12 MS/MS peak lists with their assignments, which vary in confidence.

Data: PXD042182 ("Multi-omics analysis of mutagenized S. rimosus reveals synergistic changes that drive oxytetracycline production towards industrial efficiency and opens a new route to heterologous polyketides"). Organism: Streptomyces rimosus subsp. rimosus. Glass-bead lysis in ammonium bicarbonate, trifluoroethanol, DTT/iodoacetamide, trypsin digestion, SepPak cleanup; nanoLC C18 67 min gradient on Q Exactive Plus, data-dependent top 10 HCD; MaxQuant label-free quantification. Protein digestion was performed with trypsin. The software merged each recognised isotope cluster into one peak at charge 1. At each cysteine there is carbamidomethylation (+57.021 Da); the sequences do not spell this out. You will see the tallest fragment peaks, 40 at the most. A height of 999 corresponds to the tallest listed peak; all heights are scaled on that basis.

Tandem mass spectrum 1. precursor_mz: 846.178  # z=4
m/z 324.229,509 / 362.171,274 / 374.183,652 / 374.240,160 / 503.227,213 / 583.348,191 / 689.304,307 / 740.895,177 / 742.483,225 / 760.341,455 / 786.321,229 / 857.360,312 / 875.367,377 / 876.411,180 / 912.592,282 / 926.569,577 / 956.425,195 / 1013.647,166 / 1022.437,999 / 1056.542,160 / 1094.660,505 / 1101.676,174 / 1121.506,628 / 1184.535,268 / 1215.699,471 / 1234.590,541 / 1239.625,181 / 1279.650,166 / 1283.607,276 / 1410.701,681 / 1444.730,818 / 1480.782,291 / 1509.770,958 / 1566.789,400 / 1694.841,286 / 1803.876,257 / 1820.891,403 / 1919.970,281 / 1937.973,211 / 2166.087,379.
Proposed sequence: LIVEQIYDHQGNVGQGSVPILVFDAWEHAF, firm, 99%
Fragment annotation: 324.229: int PIL | 362.171: int VFD | 374.183: y3 | 503.227: y4 | 583.348: b5 | 689.304: y5 | 760.341: y6 | 857.360: y7-H2O | 875.367: y7 | 1022.437: y8 | 1121.506: y9 | 1234.590: y10 | 1410.701: b12 | 1444.730: y12 | 1509.770: b13 | 1566.789: b14 | 1694.841: b15 | 1820.891: b17-H2O | 1919.970: b18-H2O | 1937.973: b18

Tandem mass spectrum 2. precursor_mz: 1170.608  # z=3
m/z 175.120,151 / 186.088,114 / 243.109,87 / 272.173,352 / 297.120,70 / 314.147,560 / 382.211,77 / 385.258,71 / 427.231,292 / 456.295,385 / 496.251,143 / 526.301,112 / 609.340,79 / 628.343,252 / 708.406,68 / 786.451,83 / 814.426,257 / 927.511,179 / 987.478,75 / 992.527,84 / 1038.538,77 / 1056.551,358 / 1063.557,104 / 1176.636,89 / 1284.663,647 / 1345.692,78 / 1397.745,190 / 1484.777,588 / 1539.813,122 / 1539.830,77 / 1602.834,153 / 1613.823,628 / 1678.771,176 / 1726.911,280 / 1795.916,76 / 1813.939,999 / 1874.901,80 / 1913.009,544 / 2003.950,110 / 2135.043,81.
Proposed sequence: VAAAHDERGEEELAAELTELVVLASDLGAQFVR picked at isotope +1, tentative, 60% or anything else, tentative, 40%
Fragment annotation: 175.120: y1 | 992.527: y9 | 1063.557: y10 | 1176.636: y11 | 1678.771: b16 | 1874.901: b18-H2O | 2003.950: b19-H2O | 2135.043: b20

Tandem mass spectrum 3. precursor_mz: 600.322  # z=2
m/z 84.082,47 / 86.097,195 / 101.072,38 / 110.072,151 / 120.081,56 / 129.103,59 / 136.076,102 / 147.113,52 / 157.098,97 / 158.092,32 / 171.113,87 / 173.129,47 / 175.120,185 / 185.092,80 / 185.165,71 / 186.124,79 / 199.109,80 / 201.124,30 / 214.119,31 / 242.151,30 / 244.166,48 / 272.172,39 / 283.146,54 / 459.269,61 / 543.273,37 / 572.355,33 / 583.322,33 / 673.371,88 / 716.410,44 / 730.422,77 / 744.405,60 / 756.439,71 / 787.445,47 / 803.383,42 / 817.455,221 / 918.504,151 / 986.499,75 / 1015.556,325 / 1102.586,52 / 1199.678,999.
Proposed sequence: PSPTSGTLGGVAR, firm, 99%
Fragment annotation: 86.097: imm(L/I) | 157.098: a2 | 158.092: y1-NH3 | 175.120: y1 | 185.092: b2 | 214.119: int GGV | 459.269: y5 | 572.355: y6 | 730.422: y8 | 817.455: y9 | 918.504: y10 | 1015.556: y11 | 1102.586: y12

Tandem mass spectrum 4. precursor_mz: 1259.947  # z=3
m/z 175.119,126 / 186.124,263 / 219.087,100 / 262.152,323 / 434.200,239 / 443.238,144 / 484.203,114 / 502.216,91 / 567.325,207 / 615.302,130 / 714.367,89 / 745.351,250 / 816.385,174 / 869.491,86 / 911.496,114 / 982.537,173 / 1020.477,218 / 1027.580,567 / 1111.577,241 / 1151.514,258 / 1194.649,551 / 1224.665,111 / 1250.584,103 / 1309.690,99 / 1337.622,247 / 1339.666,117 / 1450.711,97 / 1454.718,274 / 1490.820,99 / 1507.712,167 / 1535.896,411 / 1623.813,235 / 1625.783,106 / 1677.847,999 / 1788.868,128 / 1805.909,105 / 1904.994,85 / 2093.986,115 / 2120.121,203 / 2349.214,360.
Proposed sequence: VVRPDGSTVAELDDTKGGTEELGLSVMGFAPVDGDSR picked at isotope +1, firm, 99%
Fragment annotation: 175.119: y1 | 186.124: int KG | 262.152: y2 | 434.200: y4 | 484.203: int PVDGD | 567.325: b5 | 745.351: y7 | 816.385: y8 | 911.496: b9 | 982.537: b10 | 1020.477: y10 | 1111.577: b11 | 1151.514: y11 | 1224.665: b12 | 1250.584: y12 | 1337.622: y13 | 1450.711: y14 | 1454.718: b14 | 1507.712: y15 | 2093.986: y21

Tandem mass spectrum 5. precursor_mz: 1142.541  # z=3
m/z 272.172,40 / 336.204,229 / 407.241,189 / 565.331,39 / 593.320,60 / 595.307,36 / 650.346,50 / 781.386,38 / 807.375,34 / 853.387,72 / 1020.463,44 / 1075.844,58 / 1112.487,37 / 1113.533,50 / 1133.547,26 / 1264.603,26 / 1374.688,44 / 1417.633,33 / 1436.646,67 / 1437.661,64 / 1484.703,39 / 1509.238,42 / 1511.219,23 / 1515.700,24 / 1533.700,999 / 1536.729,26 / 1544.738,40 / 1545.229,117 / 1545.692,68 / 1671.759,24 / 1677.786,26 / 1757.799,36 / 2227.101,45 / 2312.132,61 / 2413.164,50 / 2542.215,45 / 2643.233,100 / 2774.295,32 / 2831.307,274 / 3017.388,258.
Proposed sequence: VVHAWGMTETSPLGTVSHPPAGVSGDEEWAYR picked at isotope +2, good, 90%
Fragment annotation: 336.204: b3 | 407.241: b4 | 565.331: a5 | 593.320: b5 | 595.307: y4 | 650.346: b6 | 781.386: b7 | 853.387: y6 | 1436.646: y13 | 1437.661: y13 iso1 | 1515.700: y14-H2O | 1533.700: y14 | 1544.738: y29++ | 1545.229: y29++ iso1 | 1757.799: y16 | 2312.132: b23 | 2413.164: y23 | 2542.215: y24 | 2643.233: y25 | 2774.295: y26 | 2831.307: y27 | 3017.388: y28

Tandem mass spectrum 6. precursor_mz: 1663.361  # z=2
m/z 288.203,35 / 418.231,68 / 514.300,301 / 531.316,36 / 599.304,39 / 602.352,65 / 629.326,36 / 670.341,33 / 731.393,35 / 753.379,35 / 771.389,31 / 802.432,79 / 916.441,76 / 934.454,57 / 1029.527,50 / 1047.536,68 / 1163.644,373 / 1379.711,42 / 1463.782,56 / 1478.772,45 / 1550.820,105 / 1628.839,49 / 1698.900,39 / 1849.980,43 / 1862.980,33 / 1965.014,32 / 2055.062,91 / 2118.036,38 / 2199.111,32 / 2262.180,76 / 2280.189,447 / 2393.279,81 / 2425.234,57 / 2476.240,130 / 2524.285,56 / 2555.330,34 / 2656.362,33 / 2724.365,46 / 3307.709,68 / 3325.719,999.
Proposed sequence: LFIDSATTPDGIQ[Deamidated]DWLSGGSVPGGPLLDPELR picked at isotope +1, fair, 70% or LFIDSATTPDGIQDWLSGGSVPGGPLLDPELR picked at isotope +2, speculative, 15%
Either deamidation, or the instrument picked a heavier isotope.
Fragment annotation (best match): 288.203: y2 | 514.300: y4 | 629.326: y5 | 1047.536: y20++ | 1163.644: y11 | 1463.782: y15 | 1550.820: y16 | 1849.980: y18 | 1965.014: y19 | 2476.240: y24

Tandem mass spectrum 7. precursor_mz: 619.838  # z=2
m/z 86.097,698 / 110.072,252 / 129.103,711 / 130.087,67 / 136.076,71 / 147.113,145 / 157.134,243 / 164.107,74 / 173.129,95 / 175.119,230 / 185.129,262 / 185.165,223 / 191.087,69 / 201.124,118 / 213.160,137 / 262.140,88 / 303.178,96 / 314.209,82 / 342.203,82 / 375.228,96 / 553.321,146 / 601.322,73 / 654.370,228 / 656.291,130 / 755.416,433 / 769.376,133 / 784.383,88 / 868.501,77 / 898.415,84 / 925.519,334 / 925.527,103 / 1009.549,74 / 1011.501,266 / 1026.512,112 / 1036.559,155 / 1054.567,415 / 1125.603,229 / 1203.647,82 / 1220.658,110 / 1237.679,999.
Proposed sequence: VLEIGYDSSKK, tentative, 40% or KVLEIGYDSSK, speculative, 20% or anything else, tentative, 40%
Different peptides fit this precursor.
Fragment annotation (best match): 86.097: imm(L/I) | 129.103: y1-H2O | 130.087: y1-NH3 | 136.076: imm(Y) | 147.113: y1 | 185.165: a2 | 213.160: b2 | 314.209: a3 | 342.203: b3 | 784.383: y7 | 1026.512: y9

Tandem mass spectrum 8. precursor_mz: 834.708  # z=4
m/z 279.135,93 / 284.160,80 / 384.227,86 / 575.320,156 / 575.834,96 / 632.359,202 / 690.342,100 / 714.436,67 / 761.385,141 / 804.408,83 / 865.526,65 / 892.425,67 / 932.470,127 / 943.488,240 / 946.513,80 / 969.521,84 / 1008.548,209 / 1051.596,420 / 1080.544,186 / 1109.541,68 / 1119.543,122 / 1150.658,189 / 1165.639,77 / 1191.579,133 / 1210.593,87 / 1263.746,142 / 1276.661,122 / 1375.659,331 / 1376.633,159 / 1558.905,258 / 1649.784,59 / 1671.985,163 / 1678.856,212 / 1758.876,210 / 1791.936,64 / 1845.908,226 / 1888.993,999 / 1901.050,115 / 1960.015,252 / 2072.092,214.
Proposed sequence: RLPSLVAAGADVLLISPSAKPSVEAMADTGEIR picked at isotope +1, good, 90%
Fragment annotation: 284.160: int PSV | 384.227: int PSAK | 575.320: y5 | 575.834: b12++ | 690.342: y6 | 761.385: y7 | 865.526: b9 | 892.425: y8 | 1051.596: b11 | 1150.658: b12 | 1191.579: y11 | 1263.746: b13 | 1375.659: y13 | 1758.876: y17 | 1845.908: y18 | 2072.092: y20

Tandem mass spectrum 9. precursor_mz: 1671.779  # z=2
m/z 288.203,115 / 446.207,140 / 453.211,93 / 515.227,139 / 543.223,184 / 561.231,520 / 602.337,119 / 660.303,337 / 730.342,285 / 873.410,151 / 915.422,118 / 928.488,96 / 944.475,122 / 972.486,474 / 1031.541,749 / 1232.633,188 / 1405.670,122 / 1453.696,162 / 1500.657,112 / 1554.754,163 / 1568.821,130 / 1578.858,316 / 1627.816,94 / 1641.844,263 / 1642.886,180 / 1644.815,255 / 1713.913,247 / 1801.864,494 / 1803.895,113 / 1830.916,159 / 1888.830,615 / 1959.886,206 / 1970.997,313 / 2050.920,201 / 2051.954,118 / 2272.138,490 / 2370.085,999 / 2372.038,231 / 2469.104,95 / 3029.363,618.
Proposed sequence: AAGLPGYGADVPGQQAPGPHGTGPDSAGQGPAGSTPGS picked at isotope +1, tentative, 60% or anything else, tentative, 40%
Fragment annotation: 446.207: int PGYGA | 561.231: int PGYGAD | 730.342: y9 | 873.410: b10 | 915.422: y11 | 972.486: b11 | 1453.696: b16 | 1500.657: y18 | 1888.830: y22 | 1959.886: y23 | 2370.085: y27 | 2469.104: y28 | 3029.363: y34

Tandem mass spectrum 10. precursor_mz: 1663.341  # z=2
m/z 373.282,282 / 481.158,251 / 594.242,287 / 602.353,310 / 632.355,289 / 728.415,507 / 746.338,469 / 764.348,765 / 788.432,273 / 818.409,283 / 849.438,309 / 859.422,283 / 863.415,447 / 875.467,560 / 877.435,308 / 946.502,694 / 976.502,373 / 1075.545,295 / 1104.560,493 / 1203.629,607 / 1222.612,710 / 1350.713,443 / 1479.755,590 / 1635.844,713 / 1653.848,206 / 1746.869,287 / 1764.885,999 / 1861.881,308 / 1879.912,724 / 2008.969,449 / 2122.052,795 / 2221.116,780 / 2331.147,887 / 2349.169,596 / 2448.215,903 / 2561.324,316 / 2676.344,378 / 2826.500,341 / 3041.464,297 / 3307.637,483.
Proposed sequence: LGISYDDIVQVLEDEGVEKFEASWNDLLK picked at isotope +1, firm, 99%
Fragment annotation: 373.282: y3 | 481.158: int SYDD | 602.353: y5 | 746.338: b7-H2O | 764.348: b7 | 788.432: y6 | 849.438: a8 | 859.422: b8-H2O | 875.467: y7 | 877.435: b8 | 946.502: y8 | 976.502: b9 | 1075.545: y9 | 1104.560: b10 | 1203.629: b11 | 1222.612: y10 | 1350.713: y11 | 1479.755: y12 | 1635.844: y14 | 1764.885: y15 | 1879.912: y16 | 2008.969: y17 | 2122.052: y18 | 2221.116: y19 | 2331.147: y20-H2O | 2349.169: y20 | 2448.215: y21 | 2561.324: y22 | 2676.344: y23 | 3041.464: y26

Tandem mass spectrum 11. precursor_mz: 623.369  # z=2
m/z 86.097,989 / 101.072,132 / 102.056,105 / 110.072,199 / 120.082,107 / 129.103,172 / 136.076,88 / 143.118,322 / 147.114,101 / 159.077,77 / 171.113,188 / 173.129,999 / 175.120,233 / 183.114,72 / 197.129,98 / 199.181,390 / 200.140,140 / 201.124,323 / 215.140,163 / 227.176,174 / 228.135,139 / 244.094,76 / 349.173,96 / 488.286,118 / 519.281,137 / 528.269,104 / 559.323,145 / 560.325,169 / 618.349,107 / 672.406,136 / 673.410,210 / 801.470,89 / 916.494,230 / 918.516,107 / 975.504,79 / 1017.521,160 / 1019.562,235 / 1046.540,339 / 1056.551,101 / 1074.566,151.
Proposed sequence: LLTTETLVVEK, tentative, 60% or anything else, tentative, 40%
Fragment annotation: 86.097: imm(L/I) | 102.056: imm(E) | 129.103: y1-H2O | 147.114: y1 | 199.181: a2 | 227.176: b2 | 918.516: y8 | 1019.562: y9

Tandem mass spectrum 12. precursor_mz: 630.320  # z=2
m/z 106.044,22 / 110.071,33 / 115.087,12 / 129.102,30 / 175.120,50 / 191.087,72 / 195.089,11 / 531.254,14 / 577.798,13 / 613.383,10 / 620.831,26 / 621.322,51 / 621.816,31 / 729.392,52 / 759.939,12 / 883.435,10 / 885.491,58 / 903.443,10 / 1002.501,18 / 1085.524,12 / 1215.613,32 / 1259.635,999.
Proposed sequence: ATSDRPSPATTR, good, 90%
Fragment annotation: 175.120: y1 | 531.254: b5 | 621.322: prec-H2O++ | 621.816: prec-NH3++ | 729.392: y7 | 883.435: b9 | 885.491: y8 | 1085.524: b11 | 1259.635: prec